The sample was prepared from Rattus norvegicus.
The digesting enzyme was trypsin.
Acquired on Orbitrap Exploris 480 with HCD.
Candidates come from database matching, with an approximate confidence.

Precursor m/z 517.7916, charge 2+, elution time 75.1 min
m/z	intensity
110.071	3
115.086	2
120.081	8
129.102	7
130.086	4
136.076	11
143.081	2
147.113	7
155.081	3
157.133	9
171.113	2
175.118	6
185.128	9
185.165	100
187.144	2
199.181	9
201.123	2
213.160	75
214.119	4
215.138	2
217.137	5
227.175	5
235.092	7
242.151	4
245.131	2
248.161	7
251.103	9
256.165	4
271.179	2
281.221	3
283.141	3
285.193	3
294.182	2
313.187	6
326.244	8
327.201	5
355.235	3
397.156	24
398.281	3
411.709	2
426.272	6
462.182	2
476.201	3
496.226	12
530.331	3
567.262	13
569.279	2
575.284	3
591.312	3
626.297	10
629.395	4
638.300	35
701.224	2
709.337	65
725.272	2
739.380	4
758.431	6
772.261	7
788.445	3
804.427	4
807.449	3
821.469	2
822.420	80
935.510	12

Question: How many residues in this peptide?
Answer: Number of residues: 10.

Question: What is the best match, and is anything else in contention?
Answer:
1. VLLAAAVC[+45.9877]TK - near certain, 99%

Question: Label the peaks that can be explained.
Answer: 185.165 a2, 822.420 y8, 213.160 b2, 709.337 y7, 638.300 y6, 397.156 y3, 567.262 y5, 935.510 y9, 496.226 y4, 185.128 LA internal, 157.133 LA-CO internal, 199.181 LL-CO internal, 326.244 b3, 147.113 y1, 248.161 y2, 129.102 y1-H2O, 313.187 AAAV internal, 227.175 LL internal, 327.201 LAAA internal, 130.086 y1-NH3, 214.119 AAA internal, 242.151 AAV internal, 171.113 AV internal, 411.709 y8++
Another precursor seems to contribute: AALDGTPGMIGYGMAK (3+), giving 143.081 b2, 256.165 b3, 569.279 y5, 626.297 y6, 739.380 y7